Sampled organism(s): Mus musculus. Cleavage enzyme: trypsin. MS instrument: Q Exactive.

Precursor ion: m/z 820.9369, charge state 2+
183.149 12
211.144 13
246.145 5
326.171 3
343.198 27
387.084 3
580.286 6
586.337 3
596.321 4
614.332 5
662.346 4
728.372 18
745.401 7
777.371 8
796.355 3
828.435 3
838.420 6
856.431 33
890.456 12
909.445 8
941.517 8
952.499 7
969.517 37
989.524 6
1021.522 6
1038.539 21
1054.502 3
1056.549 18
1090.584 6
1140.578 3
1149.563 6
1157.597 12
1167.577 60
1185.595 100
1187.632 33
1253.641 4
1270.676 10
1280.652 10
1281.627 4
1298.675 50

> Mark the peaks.
m/z 246.145: y2 +LN
m/z 343.198: y3 +P
m/z 614.332: b5
m/z 728.372: b6 +N
m/z 856.431: b7 +Q
m/z 969.517: b8 +L
m/z 1056.549: b9 +S
m/z 1185.595: b10 +E
m/z 1298.675: b11 +I
m/z 326.171: y3-NH3
m/z 596.321: b5-H2O
m/z 838.420: b7-H2O
m/z 1038.539: b9-H2O
m/z 1167.577: b10-H2O
m/z 586.337: a5
m/z 828.435: a7
m/z 941.517: a8
m/z 1157.597: a10
m/z 1270.676: a11
m/z 183.149: IP-CO internal
m/z 211.144: IP internal

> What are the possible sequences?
{"LYLSHNQLSEIPLN": "almost certain, 99%"}

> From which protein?
Asporin (Aspn, Q99MQ4), residues 148 to 161.

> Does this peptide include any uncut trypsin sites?
No site was missed.